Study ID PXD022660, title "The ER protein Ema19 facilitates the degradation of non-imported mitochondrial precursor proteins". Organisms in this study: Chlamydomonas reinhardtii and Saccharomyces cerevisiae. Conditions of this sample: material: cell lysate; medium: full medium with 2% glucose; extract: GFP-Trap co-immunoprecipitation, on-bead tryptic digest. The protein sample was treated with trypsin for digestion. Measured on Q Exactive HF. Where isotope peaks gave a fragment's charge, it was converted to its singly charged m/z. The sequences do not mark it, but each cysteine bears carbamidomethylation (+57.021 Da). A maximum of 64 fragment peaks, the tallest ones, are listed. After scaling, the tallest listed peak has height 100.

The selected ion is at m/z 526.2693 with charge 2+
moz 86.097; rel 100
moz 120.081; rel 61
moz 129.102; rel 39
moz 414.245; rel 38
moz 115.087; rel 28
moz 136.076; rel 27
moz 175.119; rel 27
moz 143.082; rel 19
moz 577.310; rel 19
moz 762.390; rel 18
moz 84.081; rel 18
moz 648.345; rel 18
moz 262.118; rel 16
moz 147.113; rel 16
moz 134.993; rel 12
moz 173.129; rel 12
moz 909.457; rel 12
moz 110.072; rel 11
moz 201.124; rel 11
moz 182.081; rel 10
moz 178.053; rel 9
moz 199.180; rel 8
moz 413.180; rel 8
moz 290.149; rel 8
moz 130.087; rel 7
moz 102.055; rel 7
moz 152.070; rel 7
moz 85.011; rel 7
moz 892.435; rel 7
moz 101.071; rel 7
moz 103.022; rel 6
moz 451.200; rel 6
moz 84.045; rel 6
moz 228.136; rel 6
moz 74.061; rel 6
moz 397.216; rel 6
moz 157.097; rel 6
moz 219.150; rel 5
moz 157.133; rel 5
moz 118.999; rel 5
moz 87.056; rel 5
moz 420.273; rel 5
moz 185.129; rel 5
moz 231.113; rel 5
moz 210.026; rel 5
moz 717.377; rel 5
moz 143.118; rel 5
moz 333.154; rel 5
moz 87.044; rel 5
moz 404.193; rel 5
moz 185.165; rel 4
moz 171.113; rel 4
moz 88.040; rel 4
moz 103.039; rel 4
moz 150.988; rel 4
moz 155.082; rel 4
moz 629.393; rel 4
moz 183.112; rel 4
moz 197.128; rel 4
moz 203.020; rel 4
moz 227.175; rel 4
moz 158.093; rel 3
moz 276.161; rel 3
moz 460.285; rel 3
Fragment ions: y1 +R = 175.119, y4 +PAA = 414.245, y5 +Y = 577.310, y6 +A = 648.345, y7 +N = 762.390, y8 +F = 909.457, b1 +[+43.0058]-V = 143.082, b2 +F = 290.149, b3 +N = 404.193, y1-NH3 = 158.093, y4-NH3 = 397.216, y8-NH3 = 892.435, a1 = 115.087, int FNA = 333.154, immonium N = 87.056, immonium F = 120.081, immonium Y = 136.076
Call: [+43.0058]-VFNAYPAAR 0.90
PTMs: carbamylation on the N-terminus; Monoisotopic mass: 1050.5247 Da; Intensity explained: 41%; Bonds covered: 6 of 8; Residues whose order the peaks leave open: P6-A8